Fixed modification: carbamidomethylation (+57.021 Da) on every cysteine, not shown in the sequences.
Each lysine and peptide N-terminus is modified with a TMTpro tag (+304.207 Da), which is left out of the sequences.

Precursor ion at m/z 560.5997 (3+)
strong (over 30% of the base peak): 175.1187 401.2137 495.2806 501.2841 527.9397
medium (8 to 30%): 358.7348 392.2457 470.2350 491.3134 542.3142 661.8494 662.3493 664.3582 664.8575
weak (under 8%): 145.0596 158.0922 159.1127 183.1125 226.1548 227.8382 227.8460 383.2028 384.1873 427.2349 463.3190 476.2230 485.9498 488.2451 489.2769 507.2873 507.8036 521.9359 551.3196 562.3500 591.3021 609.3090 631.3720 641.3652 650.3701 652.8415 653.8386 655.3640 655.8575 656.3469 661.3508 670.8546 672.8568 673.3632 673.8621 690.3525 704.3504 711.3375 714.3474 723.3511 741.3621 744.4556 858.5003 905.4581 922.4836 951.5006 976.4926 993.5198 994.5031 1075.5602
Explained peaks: 158.0922 [y1-NH3] | 175.1187 [y1] | 383.2028 [y3-H2O] | 384.1873 [y3-NH3] | 392.2457 [b1] | 401.2137 [y3] | 427.2349 [y7-H3PO4^2+] | 463.3190 [a2] | 470.2350 [y4-H3PO4] | 476.2230 [y7^2+] | 491.3134 [b2] | 507.8036 [b7-H3PO4^2+] | 527.9397 [precursor-H3PO4^3+] | 562.3500 [b3] | 591.3021 [b8-H3PO4^2+] | 631.3720 [b4-H3PO4] | 704.3504 [b10-H3PO4^2+] | 711.3375 [b4-H2O] | 744.4556 [b5-H3PO4] | 858.5003 [b6-H3PO4]
First choice: SVAS[Phospho]LNRS[Phospho]PER [very high, 99%]
Formula: C57[13C]7H113N19[15N]2O27P2
Calculated mass: 1678.7766 Da
Precursor error: +0.4 ppm
Protein match: Tyrosine-protein phosphatase non-receptor type 13 (PTPN13, Q12923)
Protein positions: 1026-1036
Protein's organism: Homo sapiens
Neutral mass: 1678.777 Da

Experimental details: Biological source: Homo sapiens. Sample conditions: method: TMTpro 18-plex, Orbitrap HCD MS2. Protease used: trypsin. Fragmentation: HCD.